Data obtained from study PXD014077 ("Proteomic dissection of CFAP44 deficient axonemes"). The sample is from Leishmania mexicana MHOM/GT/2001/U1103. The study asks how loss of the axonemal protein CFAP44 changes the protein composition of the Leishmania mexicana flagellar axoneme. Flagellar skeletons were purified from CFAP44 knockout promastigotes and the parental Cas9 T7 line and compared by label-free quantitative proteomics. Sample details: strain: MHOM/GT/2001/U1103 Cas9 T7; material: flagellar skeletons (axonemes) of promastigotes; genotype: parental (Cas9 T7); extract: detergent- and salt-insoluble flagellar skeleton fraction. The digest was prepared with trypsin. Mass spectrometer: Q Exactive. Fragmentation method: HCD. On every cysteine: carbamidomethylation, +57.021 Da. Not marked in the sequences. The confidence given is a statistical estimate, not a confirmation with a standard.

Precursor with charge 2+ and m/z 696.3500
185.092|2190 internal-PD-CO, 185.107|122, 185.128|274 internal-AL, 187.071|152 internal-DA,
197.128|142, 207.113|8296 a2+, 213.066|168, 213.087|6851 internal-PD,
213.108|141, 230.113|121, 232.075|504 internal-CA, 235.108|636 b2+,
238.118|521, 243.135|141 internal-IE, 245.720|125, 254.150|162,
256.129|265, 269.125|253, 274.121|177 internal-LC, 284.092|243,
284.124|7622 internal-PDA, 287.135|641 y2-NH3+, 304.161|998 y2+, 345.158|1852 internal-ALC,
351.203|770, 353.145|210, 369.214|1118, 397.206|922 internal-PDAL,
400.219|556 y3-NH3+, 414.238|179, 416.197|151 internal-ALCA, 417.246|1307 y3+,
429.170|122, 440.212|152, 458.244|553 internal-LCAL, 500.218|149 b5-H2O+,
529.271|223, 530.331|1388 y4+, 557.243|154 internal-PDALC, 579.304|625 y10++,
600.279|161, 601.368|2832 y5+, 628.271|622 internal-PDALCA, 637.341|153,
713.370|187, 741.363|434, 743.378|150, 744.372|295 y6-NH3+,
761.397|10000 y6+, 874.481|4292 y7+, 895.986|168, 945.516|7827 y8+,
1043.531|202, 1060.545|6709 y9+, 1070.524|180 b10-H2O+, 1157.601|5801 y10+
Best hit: SFPDALCALIER
Match probability: 90%
Competing matches: -
Modified residues: only the fixed ones; Intensity explained: 92%; Protein's organism: Leishmania mexicana; Order not fixed by the main ion series: S1-F2, E11-R12